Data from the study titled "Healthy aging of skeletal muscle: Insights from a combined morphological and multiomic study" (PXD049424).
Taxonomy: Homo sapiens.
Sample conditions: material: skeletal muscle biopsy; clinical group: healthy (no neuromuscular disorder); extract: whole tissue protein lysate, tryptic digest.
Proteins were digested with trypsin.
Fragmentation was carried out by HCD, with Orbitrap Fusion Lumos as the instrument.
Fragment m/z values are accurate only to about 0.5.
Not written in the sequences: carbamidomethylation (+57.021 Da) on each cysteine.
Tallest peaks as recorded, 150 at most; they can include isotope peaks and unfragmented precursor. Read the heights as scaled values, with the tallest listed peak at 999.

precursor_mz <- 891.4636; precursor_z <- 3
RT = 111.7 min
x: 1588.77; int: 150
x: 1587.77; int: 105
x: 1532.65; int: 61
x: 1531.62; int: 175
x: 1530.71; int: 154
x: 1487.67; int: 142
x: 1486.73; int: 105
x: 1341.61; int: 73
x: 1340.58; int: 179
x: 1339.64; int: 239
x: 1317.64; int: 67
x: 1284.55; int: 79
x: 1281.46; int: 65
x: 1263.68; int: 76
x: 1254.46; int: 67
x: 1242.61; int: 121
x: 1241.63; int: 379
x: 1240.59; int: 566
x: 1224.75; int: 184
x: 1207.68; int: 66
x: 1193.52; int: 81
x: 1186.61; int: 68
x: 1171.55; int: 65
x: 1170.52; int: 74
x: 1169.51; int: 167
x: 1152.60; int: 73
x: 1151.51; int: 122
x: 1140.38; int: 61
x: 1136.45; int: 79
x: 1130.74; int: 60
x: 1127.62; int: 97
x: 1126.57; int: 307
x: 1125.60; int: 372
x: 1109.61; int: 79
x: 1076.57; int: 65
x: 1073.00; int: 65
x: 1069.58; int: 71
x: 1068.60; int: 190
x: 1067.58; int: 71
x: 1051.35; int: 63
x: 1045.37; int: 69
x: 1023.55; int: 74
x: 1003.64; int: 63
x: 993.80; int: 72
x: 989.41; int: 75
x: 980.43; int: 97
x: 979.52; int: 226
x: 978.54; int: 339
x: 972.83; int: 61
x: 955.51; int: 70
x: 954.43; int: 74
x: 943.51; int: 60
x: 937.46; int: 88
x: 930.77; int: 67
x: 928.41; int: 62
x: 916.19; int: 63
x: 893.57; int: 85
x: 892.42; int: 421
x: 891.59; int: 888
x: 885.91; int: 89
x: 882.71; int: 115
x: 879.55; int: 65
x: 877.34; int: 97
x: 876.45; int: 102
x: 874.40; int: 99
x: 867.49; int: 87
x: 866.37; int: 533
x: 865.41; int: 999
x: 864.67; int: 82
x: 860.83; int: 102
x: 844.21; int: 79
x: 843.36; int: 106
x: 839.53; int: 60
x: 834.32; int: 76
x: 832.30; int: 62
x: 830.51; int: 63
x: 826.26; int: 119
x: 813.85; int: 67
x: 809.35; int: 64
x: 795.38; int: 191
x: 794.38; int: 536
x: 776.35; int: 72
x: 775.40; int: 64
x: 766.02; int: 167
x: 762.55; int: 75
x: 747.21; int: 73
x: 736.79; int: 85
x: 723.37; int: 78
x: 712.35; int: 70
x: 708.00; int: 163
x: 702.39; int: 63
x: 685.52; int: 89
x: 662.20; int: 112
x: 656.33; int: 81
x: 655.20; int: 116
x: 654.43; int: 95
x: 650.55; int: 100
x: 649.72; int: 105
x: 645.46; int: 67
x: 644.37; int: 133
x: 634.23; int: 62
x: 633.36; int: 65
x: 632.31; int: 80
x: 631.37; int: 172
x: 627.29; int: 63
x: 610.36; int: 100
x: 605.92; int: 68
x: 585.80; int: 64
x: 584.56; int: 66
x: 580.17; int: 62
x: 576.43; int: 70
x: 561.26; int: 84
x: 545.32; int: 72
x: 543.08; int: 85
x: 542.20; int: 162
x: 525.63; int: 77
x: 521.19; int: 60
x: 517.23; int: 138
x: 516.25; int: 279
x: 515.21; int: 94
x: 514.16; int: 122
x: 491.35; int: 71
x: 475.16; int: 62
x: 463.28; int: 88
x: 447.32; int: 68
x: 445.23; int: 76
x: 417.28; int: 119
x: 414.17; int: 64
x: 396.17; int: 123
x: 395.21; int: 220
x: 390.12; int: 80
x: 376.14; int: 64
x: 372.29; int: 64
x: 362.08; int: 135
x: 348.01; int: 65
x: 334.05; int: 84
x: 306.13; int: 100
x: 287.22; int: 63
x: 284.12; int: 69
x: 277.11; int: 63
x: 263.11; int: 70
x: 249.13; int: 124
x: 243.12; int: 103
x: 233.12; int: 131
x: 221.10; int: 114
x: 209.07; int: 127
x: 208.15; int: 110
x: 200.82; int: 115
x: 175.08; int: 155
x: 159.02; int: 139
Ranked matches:
1. QPWFLGDKITFVDFIAYDVLER 0.99
Elemental formula: C129H186N28O34; Calculated mass: 2671.3686 Da; Mass error: +0.1 ppm; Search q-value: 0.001
Ion assignments: 159.02 imm W, 175.08 y1, 208.15 b2-H2O, 209.07 b2-NH3 or y3^2+, 417.28 y3, 516.25 y4, 542.20 b4-NH3, 631.37 y5, 632.31 y5 M+1, 644.37 a5, 708.00 b12-H2O^2+, 712.35 b6-NH3, 776.35 y6-H2O, 794.38 y6, 795.38 y6 M+1, 865.41 y7, 866.37 y7 M+1, 954.43 b8-H2O, 978.54 y8, 979.52 y8 M+1, 1067.58 b9-H2O, 1125.60 y9, 1126.57 y9 M+1, 1186.61 b10, 1240.59 y10, 1241.63 y10 M+1, 1339.64 y11, 1340.58 y11 M+1, 1486.73 y12, 1587.77 y13